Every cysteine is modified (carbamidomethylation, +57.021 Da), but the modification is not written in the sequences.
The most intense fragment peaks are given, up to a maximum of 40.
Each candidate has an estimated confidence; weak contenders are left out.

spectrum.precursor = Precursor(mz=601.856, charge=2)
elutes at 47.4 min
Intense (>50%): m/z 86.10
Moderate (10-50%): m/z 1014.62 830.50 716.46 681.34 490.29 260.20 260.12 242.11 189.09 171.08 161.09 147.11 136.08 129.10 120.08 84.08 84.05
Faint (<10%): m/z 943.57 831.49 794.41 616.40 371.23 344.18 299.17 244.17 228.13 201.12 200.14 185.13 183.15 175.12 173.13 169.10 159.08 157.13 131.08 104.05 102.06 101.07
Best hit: TSALNIITELK
Posterior probability: 0.99
Modifications: none
Formula: C53H95N13O18
Calculated mass: 1201.6918 Da
Share of listed intensity explained: 79%
Taxon: Anaerostipes caccae
Precursor neutral mass: 1201.697 Da
Assignments:
* 84.05 = immonium E-H2O
* 84.08 = immonium K-NH3
* 86.10 = immonium L/I
* 102.06 = immonium E
* 129.10 = y1-H2O
* 131.08 = int. SA-CO
* 147.11 = y1
* 157.13 = int. AL-CO
* 159.08 = int. SA
* 161.09 = a2
* 171.08 = b2-H2O
* 185.13 = int. AL
* 189.09 = b2
* 200.14 = int. LN-CO
* 228.13 = int. LN
* 242.11 = b3-H2O
* 260.12 = b3
* 260.20 = y2
* 299.17 = int. ALN
* 344.18 = int. ITE
* 371.23 = y3-H2O
* 490.29 = y4
* 716.46 = y6
* 830.50 = y7
* 943.57 = y8
* 1014.62 = y9

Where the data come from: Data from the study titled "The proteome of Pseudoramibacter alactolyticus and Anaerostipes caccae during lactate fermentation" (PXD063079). Species listed for the study: Anaerostipes caccae and Pseudoramibacter alactolyticus. Mid-exponential cell pellets lysed by bead beating in deoxycholate/B-PER, TCA precipitation, reduction/alkylation, trypsin digestion, C18 tip cleanup; label-free nanoLC-MS/MS on Q Exactive, C18, positive mode, Top10 DDA. Recorded for this sample: material: cells; time: mid-exponential phase. Protease for the digest: trypsin. Recorded with HCD fragmentation (instrument: Q Exactive).